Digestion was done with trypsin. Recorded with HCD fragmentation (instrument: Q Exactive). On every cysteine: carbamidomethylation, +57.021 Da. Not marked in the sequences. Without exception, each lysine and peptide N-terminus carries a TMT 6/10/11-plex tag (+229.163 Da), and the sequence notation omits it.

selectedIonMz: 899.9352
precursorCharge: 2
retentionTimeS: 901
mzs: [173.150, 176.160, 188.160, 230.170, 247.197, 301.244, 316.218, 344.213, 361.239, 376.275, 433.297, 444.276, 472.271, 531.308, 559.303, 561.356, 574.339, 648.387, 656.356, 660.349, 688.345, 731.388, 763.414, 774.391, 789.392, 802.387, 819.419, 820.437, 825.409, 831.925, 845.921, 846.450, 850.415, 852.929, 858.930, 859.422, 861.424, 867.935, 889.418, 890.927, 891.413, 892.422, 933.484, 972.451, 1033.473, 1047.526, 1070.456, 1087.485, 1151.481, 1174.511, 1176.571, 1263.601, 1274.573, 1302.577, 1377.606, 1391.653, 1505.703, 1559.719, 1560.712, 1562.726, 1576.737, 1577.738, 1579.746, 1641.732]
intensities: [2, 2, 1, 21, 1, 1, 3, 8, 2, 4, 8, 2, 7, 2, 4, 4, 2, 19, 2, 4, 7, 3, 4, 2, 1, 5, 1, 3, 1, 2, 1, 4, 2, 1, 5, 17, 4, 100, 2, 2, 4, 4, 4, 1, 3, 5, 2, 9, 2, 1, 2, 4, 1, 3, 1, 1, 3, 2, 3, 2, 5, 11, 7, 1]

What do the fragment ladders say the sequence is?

The precursor sits at m/z 899.9352 with charge 2+, so the neutral mass is 1797.856 Da.

y-ion series, C-terminus onward, starting at 19.018 (water plus a proton):
y1 376.275: +357.257 = K(+229.16)
y2 433.297: +57.022 = G
y3 561.356: +128.059 = Q
y4 648.387: +87.031 = S
y5 763.414: +115.027 = D
From the last y ion up to MH+: 1035.45 = an unread stretch

We read the b series from the N-terminus, starting from a proton (1.007):
b1 344.213: +343.206 = N with the terminal +229.16
b2 472.271: +128.058 = Q
b3 559.303: +87.032 = S
b4 688.345: +129.042 = E
b5 802.387: +114.042 = N
b6 889.418: +87.031 = S
b8 1151.481: +262.063 = perhaps D + M(+15.99), or M + M (order unknown)

Joining the ladders at b 889.418 and y 763.414: 147.04 = M(+15.99)

This spectrum was matched to NQSENSM(ox)DSQGK, which has a computed mass of 1797.857 Da.

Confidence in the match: 0.99
Ion assignments: {"376.275": "y1", "433.297": "y2", "561.356": "y3", "648.387": "y4", "763.414": "y5", "344.213": "b1", "472.271": "b2", "559.303": "b3", "688.345": "b4", "802.387": "b5", "889.418": "b6", "1151.481": "b8", "846.450": "y6-CH4SO", "933.484": "y7-CH4SO", "1047.526": "y8-CH4SO", "1176.571": "y9-CH4SO", "1263.601": "y10-CH4SO", "1391.653": "y11-CH4SO", "972.451": "b7-CH4SO", "1087.485": "b8-CH4SO", "1174.511": "b9-CH4SO", "1302.577": "b10-CH4SO", "316.218": "a1", "444.276": "a2", "531.308": "a3", "660.349": "a4", "774.391": "a5", "861.424": "a6", "867.935": "precursor-CH4SO(2+)", "890.927": "precursor-H2O(2+)", "891.413": "precursor-NH3(2+)", "230.170": "tag ion"}